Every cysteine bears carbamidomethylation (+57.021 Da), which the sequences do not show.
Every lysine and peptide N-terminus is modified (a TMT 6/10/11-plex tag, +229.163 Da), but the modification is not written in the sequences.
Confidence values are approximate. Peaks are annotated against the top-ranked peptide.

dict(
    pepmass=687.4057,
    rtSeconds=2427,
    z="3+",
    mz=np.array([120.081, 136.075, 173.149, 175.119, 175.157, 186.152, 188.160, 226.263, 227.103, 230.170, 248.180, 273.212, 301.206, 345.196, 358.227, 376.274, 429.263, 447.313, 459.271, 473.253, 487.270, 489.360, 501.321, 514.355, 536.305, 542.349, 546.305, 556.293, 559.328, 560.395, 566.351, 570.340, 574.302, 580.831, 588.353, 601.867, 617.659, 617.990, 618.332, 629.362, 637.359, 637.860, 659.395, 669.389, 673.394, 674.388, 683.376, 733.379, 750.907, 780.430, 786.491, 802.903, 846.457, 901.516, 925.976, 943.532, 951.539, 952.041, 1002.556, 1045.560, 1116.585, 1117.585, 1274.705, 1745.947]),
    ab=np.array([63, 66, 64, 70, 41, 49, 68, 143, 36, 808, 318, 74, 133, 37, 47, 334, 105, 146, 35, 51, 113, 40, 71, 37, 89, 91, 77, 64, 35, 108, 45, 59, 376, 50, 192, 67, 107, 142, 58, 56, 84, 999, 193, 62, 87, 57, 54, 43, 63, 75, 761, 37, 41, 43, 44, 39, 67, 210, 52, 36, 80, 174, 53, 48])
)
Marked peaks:
- y1, 376.274
- y2, 447.313
- y3, 560.395
- y5, 786.491
- y6, 901.516
- b1, 301.206
- b2, 429.263
- b3, 542.349
- b4, 673.394
- b7, 1274.705
- b7^2, 637.860
- b9^2, 750.907
- a1, 273.212
- a3, 514.355
- whole tag, 230.170
Leading candidate: AQLMKEDPELAK
ID confidence: secure
Chemical formula: C83[13C]12H161N18[15N]3O26S
Theoretical neutral mass: 2059.1956 Da
Precursor mass error: -0.2 ppm
Matched intensity: 48%
Cleavages seen: 9 of 11
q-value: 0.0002
From protein: E3 ubiquitin-protein ligase TRIP12 (TRIP12, Q14669)
Precursor neutral mass: 2059.195 Da
Order not fixed by the main ion series: K5-E6, P8-E9

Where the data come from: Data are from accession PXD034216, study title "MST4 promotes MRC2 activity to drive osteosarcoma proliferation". organism=Homo sapiens. Sample conditions: strain: SaOS-2; material: osteosarcoma cells; tmt mix: MST4 overexpression and empty vector control, three replicates each. Proteins were proteolysed with trypsin. The mass spectrometer used was Orbitrap Fusion, with HCD as the fragmentation method.